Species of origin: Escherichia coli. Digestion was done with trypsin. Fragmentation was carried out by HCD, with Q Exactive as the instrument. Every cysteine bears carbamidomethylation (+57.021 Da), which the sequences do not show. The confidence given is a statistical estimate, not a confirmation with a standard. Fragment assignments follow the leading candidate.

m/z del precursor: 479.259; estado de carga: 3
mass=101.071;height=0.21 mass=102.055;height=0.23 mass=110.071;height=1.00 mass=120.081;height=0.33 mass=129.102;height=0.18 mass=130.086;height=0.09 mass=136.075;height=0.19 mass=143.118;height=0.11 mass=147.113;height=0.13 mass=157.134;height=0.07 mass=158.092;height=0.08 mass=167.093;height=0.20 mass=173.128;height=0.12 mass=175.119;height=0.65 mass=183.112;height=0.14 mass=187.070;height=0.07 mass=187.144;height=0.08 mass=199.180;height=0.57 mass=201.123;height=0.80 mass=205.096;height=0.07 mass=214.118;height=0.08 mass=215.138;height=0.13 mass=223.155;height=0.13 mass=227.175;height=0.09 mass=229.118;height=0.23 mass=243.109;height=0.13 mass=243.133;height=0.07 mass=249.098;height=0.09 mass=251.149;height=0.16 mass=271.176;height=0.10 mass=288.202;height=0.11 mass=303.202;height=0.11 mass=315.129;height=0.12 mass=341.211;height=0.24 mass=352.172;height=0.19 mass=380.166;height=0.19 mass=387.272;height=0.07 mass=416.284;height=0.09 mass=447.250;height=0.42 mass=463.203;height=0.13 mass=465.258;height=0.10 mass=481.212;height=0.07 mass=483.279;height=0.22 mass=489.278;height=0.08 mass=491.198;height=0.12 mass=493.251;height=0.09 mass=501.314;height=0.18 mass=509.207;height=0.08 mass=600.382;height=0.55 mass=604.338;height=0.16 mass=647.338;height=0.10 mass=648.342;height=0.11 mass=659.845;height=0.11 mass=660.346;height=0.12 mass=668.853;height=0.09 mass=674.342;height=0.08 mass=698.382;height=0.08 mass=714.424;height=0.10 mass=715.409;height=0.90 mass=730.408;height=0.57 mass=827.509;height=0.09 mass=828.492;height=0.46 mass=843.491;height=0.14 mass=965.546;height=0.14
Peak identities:
y1 +R	175.119
y2 +L	288.202
y3 +V	387.272
y4 +N	501.314
y5 +V	600.382
y6 +N(deam)	715.409
y7 +L	828.492
y8 +H	965.546
y8(2+)	483.279
y12(2+)	668.853
b2 +VE	229.118
y1-NH3	158.092
y2-NH3	271.176
y6-NH3	698.382
y12-H2O(2+)	659.845
a2	201.123
internal EG	187.070
internal VN	214.118
internal HL-CO	223.155
internal GGQ	243.109
internal HL	251.149
internal GGQH	380.166
immonium Q	101.071
immonium E	102.055
immonium H	110.071
y12-H2O(2+) 13C	660.346
Peptide matches:
1) VEGGQHLN(deam)VNVLR	secure, 99%
Monoisotopic mass: 1434.7579 Da; Share of listed intensity explained: 55%; Cleavages seen: 10 of 12; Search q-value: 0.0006; Protein match: Autonomous glycyl radical cofactor (grcA, P68067); Taxon: Escherichia coli; Order not shown by the fragments: G3-Q5